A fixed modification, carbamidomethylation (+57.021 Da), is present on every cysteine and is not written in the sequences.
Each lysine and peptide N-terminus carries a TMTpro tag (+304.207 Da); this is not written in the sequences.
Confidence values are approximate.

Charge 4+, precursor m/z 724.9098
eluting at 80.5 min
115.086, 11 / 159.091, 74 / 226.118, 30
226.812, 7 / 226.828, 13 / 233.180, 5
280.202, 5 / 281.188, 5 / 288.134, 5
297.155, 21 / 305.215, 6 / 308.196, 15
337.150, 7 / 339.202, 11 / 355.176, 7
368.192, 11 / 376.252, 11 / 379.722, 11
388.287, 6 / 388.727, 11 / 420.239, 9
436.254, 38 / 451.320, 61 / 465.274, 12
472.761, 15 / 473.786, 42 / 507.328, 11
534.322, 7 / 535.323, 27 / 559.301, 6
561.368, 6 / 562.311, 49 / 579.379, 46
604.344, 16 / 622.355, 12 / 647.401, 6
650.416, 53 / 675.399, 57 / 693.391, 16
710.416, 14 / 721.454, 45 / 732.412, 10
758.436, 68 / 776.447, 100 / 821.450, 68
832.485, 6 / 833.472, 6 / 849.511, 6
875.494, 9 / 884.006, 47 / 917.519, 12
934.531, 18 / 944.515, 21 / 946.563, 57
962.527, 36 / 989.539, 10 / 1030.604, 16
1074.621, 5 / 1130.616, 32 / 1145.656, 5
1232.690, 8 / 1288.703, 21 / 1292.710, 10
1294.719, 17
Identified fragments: 451.320: y1, 579.379: y2, 650.416: y3, 721.454: y4, 849.511: y5, 946.563: y6, 473.786: y6^2+, 1074.621: y7, 1145.656: y8, 1232.690: y9, 884.006: y14^2+, 376.252: b1, 562.311: b3, 675.399: b4, 776.447: b5, 962.527: b6, 1130.616: b8, 561.368: y2-H2O, 832.485: y5-NH3, 465.274: y6-NH3^2+, 875.494: y14-NH3^2+, 758.436: b5-H2O, 944.515: b6-H2O, 534.322: a3, 647.401: a4, 934.531: a6, 226.118: internal-QP, 288.134: internal-TW, 297.155: internal-AQP, 308.196: internal-PPI, 339.202: internal-PIQ, 355.176: internal-WPA, 368.192: internal-PQAA, 436.254: internal-PPIQ, 535.323: internal-PPIQV, 604.344: internal-PAPPIQ, 622.355: internal-PPIQVS, 159.091: immonium W, 305.215: whole tag
Top hit: AGEITWPAPPIQVSAQPQAAQK
Posterior probability: 0.99
Could also be: nothing close
Molecular formula: C119[13C]14H212N30[15N]4O37
Mass error: -0.1 ppm
Backbone bonds with an ion: 15 of 21

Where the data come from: Digested with trypsin. The measurements were made on Orbitrap Fusion Lumos.